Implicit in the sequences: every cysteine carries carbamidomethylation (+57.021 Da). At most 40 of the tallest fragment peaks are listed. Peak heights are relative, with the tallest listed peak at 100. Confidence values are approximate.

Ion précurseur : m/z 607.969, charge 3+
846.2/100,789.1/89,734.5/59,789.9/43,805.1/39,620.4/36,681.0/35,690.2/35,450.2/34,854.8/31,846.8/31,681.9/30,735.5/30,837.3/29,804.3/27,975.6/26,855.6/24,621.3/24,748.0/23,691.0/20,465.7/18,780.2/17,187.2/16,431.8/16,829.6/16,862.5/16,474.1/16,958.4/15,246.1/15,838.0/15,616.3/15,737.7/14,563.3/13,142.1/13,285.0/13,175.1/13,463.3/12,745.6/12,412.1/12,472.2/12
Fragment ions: 175.1 is y1 +R, 450.2 is y3 +FQ, 620.4 is y5 +GI, 734.5 is y6 +N, 616.3 is y10++, 681.0 is y11++ +E, 745.6 is y12++ +E, 789.1 is y13++ +S, 846.2 is y14++ +N, 246.1 is b2 +MN, 862.5 is b7, 431.8 is b7++, 975.6 is b8 +I, 563.3 is a5 or y4, 735.5 is y6 M+1
Peptide call: MNSEERDIINGIFQR (confidence 99%)
Chemical formula: C76H124N24O26S
Calculated mass: 1820.8839 Da
Intensity explained: 48%
Bonds covered: 11 of 14
Residues whose order the peaks leave open: R6-D7, G11-I12, F13-Q14

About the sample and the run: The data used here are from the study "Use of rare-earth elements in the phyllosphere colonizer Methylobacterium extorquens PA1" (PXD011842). The sample under study is from Methylorubrum extorquens PA1. Proteolysis was carried out with trypsin. Fragmentation was carried out by HCD, with Orbitrap Fusion as the instrument. Fragment m/z values are accurate only to about 0.5.